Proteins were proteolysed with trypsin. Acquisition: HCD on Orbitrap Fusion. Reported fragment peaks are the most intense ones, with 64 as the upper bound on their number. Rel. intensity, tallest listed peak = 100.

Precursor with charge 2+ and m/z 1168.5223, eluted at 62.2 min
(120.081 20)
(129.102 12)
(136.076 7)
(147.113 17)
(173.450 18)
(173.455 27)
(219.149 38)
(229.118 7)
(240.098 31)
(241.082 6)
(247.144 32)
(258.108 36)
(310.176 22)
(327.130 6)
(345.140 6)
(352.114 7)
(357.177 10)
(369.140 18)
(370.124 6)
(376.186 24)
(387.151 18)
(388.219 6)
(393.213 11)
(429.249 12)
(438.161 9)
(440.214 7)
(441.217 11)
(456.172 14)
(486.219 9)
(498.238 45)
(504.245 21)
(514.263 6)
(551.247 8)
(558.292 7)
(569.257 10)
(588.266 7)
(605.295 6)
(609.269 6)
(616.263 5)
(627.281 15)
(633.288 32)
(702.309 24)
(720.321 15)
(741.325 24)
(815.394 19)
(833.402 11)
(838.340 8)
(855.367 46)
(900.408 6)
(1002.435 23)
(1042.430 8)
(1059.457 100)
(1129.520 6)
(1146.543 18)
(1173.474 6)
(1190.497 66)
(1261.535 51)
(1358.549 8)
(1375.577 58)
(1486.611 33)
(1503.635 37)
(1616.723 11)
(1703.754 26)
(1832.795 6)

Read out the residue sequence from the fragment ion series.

A neutral mass of 2335.030 Da follows from the precursor at m/z 1168.5223 with charge 2+.

y series from the C-terminal end, starting value H2O + H+ (19.018):
y1 147.113: +128.095 = K
y2 310.176: +163.063 = Y
y3 441.217: +131.041 = M
y4 498.238: +57.021 = G
y5 627.281: +129.043 = E
y6 741.325: +114.044 = N
y7 855.367: +114.042 = N
y8 1002.435: +147.068 = F
y9 1059.457: +57.022 = G
y10 1190.497: +131.040 = M
y11 1261.535: +71.038 = A
y12 1375.577: +114.042 = N
y13 1503.635: +128.058 = Q
y14 1616.723: +113.088 = L/I
y15 1703.754: +87.031 = S
y16 1832.795: +129.041 = E
Remaining mass between the last y ion and MH+: 503.24 = a stretch that the mass alone does not identify

b series, N-terminal residue first, counted from a proton (1.007):
b2 247.144: +246.137 = a gap, perhaps F + V
b3 376.186: +129.042 = E
b4 504.245: +128.059 = Q
b5 633.288: +129.043 = E
b6 720.321: +87.033 = S
b7 833.402: +113.081 = L/I
b ion 1146.543: +313.141 = a stretch that the mass alone does not identify

Sequence with mass gaps: <gap 246.137>EQESLQNAMGFNNEGMYK. Leu and Ile weigh the same, so both are written L.

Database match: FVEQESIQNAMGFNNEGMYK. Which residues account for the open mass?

Gap 246.137 -> FV (246.137)
Calculated mass 2335.025 Da; observed 2335.030 Da.

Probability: 99%
Fragment ions:
m/z 1059.457: y9
m/z 1190.497: y10
m/z 1375.577: y12
m/z 1261.535: y11
m/z 855.367: y7
m/z 498.238: y4
m/z 219.149: a2
m/z 1503.635: y13
m/z 258.108: int EQ
m/z 1486.611: y13-NH3
m/z 247.144: b2
m/z 633.288: b5
m/z 240.098: int EQ-H2O
m/z 1703.754: y15
m/z 376.186: b3
m/z 741.325: y6
m/z 702.309: b6-H2O
m/z 1002.435: y8
m/z 310.176: y2
m/z 504.245: b4
m/z 120.081: F immonium
m/z 815.394: b7-H2O
m/z 369.140: int EQE-H2O
m/z 1146.543: b10
m/z 387.151: int EQE
m/z 147.113: y1
m/z 627.281: y5
m/z 720.321: b6
m/z 129.102: y1-H2O
m/z 1616.723: y14
m/z 441.217: y3
m/z 833.402: b7
m/z 357.177: int VEQ
m/z 486.219: int VEQE
m/z 1042.430: y9-NH3
m/z 838.340: y7-NH3
m/z 1358.549: y12-NH3
m/z 136.076: Y immonium
m/z 229.118: int VE
m/z 1129.520: b10-NH3
m/z 609.269: y5-H2O
m/z 1832.795: y16
m/z 345.140: int QES
m/z 605.295: a5
m/z 327.130: int QES-H2O
m/z 1173.474: y10-NH3
m/z 616.263: b5-NH3